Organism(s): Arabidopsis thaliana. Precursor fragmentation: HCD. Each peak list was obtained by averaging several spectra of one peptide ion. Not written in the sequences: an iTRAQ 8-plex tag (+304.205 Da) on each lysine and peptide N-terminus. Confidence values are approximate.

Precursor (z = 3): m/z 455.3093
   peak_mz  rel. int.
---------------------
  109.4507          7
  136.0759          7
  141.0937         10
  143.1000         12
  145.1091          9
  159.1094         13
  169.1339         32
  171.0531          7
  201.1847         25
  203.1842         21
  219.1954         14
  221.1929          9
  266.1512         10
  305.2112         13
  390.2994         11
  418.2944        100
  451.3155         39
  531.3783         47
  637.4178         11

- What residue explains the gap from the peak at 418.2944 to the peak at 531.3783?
  Observed 113.0839, residue mass 113.0841, matched to leucine or isoleucine (L/I).

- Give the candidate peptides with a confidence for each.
  LIPVSVK (0.95)

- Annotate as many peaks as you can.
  {"y1+": 451.3155, "y3+": 637.4178, "b1+": 418.2944, "b2+": 531.3783, "a1+": 390.2994, "tag ion": 305.2112}